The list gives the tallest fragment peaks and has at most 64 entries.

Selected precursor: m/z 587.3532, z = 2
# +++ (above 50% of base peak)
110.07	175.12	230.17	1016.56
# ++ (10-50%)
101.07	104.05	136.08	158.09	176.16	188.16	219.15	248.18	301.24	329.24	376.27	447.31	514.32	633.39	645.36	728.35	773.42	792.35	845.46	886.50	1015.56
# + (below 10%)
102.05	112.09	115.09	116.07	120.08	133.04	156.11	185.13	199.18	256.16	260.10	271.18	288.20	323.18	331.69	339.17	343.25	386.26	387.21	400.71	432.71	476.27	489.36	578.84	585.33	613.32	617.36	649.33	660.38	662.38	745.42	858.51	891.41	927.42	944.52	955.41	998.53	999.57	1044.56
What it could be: {"[+229.1629]-VGQMQLIR": 0.99}
Modifications: a TMT 6/10/11-plex tag on the N-terminus
Molecular formula: C48[13C]4H93N14[15N]O13S
Calculated mass: 1172.6903 Da
Precursor mass error: +1.4 ppm
Share of listed intensity explained: 46%
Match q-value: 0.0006
Source protein: WASH complex subunit strumpellin (NEMVEDRAFT_v1g176303, A7T1T2)
Position in protein: 472-479
Protein's organism: Nematostella vectensis
Observed mass: 1172.692 Da
Order not fixed by the main ion series: none
Peaks accounted for:
Q immonium	101.07
M immonium	104.05
R-NH3 immonium	112.09
y(1)-NH3	158.09
y(1)	175.12
whole tag	230.17
y(2)-NH3	271.18
y(2)	288.20
a(1)	301.24
b(1)	329.24
b(2)	386.26
b(3)	514.32
precursor-NH3++	578.84
a(4)	617.36
b(4)	645.36
y(5)	660.38
a(5)	745.42
b(5)	773.42
y(7)	845.46
a(6)	858.51
b(6)	886.50

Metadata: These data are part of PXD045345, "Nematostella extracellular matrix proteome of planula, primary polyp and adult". The analysed material came from Nematostella vectensis. Recorded for this sample: material: decellularized mesoglea (extracellular matrix). The proteins underwent trypsin digestion. The mass spectrometer used for acquisition was Q Exactive.